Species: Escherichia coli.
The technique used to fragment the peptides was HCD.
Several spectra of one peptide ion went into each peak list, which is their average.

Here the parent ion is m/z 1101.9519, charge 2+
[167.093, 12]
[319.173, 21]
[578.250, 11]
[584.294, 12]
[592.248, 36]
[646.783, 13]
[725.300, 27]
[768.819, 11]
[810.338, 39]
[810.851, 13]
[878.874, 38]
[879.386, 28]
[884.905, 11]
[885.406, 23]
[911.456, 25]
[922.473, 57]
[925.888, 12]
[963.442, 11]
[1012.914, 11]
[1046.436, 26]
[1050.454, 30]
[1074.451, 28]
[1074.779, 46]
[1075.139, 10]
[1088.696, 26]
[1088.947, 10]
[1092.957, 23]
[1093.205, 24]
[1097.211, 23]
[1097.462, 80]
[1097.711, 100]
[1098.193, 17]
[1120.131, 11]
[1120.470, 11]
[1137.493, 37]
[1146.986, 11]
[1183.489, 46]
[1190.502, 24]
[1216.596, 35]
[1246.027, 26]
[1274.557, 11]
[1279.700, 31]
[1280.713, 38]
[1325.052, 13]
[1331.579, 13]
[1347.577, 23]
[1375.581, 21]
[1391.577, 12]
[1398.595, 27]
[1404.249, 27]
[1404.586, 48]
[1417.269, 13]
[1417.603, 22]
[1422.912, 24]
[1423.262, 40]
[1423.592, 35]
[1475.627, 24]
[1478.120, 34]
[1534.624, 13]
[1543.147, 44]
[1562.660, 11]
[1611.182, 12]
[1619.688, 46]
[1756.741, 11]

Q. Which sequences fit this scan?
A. GC[Carbamidomethyl]TQHGSGSGHSSSYEQHGSR 0.99

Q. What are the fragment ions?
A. 319.17 (y3) | 584.29 (y5) | 878.87 (y17 2+) | 879.39 (y17 2+ 13C) | 963.44 (y8) | 1050.45 (y9) | 1092.96 (precursor-H2O 2+) | 1120.47 (y10-NH3) | 1137.49 (y10) | 1274.56 (y11) | 1331.58 (y12) | 1475.63 (y14) | 1562.66 (y15) | 1619.69 (y16) | 1756.74 (y17)

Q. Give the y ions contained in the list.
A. y3, y5, y8, y9, y10, y11, y12, y14, y15, y16 and y17.

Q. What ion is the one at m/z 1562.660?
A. m/z 1562.660 is identified as y15, representing the last 15 residues (SGSGHSSSYEQHGSR), charge 1+.